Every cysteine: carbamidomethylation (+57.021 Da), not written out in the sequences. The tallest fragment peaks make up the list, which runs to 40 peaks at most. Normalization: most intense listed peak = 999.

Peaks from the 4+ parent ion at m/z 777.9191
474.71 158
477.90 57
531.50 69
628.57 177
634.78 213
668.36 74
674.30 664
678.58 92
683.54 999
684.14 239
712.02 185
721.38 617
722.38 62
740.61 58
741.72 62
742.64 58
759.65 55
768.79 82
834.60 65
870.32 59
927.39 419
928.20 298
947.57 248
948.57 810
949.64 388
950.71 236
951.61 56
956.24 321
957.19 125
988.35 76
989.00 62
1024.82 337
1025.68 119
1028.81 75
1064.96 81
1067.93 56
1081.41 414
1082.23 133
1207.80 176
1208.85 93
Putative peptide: GRVSQVLGPVVDVRFEDGHLPEIYN(+0.98)AIK, 0.60 or GRVSQ(+0.98)VLGPVVDVRFEDGHLPEIYNAIK, 0.10
The doubt is over which residue is modified.
Measured neutral mass: 3107.647 Da
Peak identities under the best match:
y8++ 474.71
y11++ 628.57
y16+++ 634.78
b19+++ 683.54
b20+++ 721.38
b7 740.61
b16++ 870.32
b17++ 927.39
y8 948.57
y8 M+1 949.64
b18++ 956.24
b27+++ 988.35
b19++ 1024.82
b20++ 1081.41
b12 1207.80
b12 M+1 1208.85

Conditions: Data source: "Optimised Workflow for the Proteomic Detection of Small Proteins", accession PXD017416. Taxon: Bacillus subtilis subsp. subtilis str. 168. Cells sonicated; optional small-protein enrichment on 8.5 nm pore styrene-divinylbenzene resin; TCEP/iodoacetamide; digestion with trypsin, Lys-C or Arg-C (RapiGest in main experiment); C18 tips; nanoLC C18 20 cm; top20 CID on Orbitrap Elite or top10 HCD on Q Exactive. Conditions of this sample: strain: 168 trp+; material: cells (intracellular proteins); extract: Lys-C digest; method: LTQ Orbitrap Elite, CID. Protease used: trypsin. Which fragmentation method? CID. Fragment masses are of low resolution, good to about 0.5 m/z.